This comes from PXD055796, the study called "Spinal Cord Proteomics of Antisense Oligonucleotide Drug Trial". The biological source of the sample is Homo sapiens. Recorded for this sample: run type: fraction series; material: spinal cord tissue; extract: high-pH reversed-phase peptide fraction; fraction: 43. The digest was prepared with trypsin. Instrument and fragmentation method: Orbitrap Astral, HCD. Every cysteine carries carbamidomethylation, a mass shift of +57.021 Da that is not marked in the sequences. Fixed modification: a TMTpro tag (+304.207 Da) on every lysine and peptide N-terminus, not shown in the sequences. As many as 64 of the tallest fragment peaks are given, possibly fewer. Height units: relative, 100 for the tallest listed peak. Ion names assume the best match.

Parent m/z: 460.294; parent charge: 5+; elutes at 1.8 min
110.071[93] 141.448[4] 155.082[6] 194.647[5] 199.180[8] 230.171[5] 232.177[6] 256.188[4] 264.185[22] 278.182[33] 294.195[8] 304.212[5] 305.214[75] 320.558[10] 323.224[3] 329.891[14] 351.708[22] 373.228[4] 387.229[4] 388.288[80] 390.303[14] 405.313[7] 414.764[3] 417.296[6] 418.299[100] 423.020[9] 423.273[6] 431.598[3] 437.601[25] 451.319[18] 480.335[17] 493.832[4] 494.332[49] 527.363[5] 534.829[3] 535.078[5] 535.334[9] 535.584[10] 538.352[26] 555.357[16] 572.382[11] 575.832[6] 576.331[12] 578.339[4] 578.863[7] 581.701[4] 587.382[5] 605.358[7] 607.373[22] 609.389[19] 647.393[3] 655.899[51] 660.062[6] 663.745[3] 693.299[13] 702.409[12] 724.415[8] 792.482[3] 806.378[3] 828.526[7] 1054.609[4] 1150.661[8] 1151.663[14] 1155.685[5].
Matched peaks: y1 (451.319), y2 (538.352), y3 (609.389), y4 (724.415), y5 2+ (578.863), y6 2+ (607.373), y7 2+ (655.899), y7 3+ (437.601), y8 3+ (581.701), b1 (418.299), b2 (555.357), b2 2+ (278.182), b3 2+ (494.332), b3 3+ (329.891), a1 (390.303), a2 (527.363), int PG (155.082), int KPG (587.382), int GKD (605.358), int PGKD (702.409), imm. H (110.071), whole tag (305.214)
Proposed sequence: LHKPGKDASK (0.99)
Modifications: only the fixed ones | Molecular formula: C79[13C]28H181N19[15N]8O26 | Monoisotopic mass: 2296.4373 Da | Bond coverage: 9 of 9 | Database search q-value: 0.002 | Source protein: Myelin protein P0 (MPZ, P25189) | Order not shown by the fragments: none